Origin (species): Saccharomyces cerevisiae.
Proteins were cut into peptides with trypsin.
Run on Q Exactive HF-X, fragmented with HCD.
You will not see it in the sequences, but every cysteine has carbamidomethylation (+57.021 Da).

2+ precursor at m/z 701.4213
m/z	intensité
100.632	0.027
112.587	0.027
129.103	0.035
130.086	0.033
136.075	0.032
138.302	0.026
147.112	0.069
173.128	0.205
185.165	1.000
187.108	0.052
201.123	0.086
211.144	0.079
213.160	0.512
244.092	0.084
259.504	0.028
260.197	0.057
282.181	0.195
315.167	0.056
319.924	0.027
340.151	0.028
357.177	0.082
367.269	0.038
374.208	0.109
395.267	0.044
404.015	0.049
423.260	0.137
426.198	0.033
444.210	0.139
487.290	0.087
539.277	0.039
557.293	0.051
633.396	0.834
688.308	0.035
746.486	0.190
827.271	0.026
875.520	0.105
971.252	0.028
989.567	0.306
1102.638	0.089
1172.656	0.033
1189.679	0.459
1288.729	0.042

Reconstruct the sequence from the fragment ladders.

Precursor m/z = 701.4213, charge = 2+, neutral mass = 1400.828 Da.

y ladder, read from the C-terminal end, beginning with water plus a proton (19.018):
y1 147.112: +128.094 = K
y2 260.197: +113.085 = L/I
y3 423.260: +163.063 = Y
y5 633.396: +210.136 = a gap consistent with L/I + P
y6 746.486: +113.090 = L/I
y7 875.520: +129.034 = E
y8 989.567: +114.047 = N
y9 1102.638: +113.071 = L/I
y10 1189.679: +87.041 = S
Interval from the last y ion to the full peptide (MH+): 212.16 = a gap consistent with L/I + V

Partial sequence: [212.16]SLNEL[210.136]YLK. L stands for leucine or isoleucine, which have the same mass.

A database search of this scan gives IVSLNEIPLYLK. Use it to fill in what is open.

IV weighs 212.152, for the gap of 212.16.
PL weighs 210.137, for the gap of 210.136.
Whole peptide: calculated 1400.828 Da, measured 1400.828.

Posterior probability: 99%
Peak labels: 129.103 is y1-H2O | 130.086 is y1-NH3 | 136.075 is imm. Y | 147.112 is y1 | 173.128 is internal-SL-CO | 185.165 is a2 | 187.108 is internal-VS | 201.123 is internal-SL | 211.144 is internal-IP | 213.160 is b2 | 244.092 is internal-NE | 260.197 is y2 | 282.181 is b3-H2O | 315.167 is internal-SLN | 357.177 is internal-LNE | 374.208 is internal-PLY | 395.267 is b4-H2O | 423.260 is y3 | 444.210 is internal-SLNE | 487.290 is internal-IPLY | 633.396 is y5 | 746.486 is y6 | 875.520 is y7 | 989.567 is y8 | 1102.638 is y9 | 1172.656 is y10-NH3 | 1189.679 is y10